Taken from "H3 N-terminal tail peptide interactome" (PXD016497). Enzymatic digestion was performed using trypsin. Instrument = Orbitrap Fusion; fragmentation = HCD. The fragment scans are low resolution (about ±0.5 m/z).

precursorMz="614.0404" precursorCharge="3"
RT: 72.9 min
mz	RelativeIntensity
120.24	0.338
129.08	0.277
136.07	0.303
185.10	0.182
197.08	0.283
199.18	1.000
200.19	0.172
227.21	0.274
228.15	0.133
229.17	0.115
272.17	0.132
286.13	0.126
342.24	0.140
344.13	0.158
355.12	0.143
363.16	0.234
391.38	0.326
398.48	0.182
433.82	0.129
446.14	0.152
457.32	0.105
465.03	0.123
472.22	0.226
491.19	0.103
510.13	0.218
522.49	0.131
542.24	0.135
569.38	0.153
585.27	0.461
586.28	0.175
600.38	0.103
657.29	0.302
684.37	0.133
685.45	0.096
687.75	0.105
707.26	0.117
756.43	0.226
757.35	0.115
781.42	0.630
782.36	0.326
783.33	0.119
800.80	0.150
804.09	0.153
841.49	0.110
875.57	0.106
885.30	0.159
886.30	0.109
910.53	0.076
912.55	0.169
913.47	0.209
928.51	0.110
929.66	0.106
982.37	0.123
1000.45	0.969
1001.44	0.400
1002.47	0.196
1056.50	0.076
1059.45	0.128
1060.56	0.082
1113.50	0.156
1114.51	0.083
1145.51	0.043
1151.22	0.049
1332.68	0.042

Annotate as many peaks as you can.
272.17 y(2) +PR, 472.22 y(4) +VT, 585.27 y(5) +L, 684.37 y(6) +V, 781.42 y(7) +P, 391.38 y(7)++, 928.51 y(8) +F, 465.03 y(8)++, 569.38 b(5), 841.49 b(8) +GNT, 912.55 b(9) +A, 1059.45 b(10) +F, 910.53 y(8)-H2O, 355.12 b(3) or y(3)-H2O, 120.24 F immonium, 586.28 y(5) isotope, 782.36 y(7) isotope, 1060.56 b(10) isotope

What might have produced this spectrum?
KLLITGNTAFPVLVTPR - 0.99

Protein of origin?
TRPM8 channel-associated factor homolog (LOC108711268, A0A1L8GZZ1), residues 27 to 43.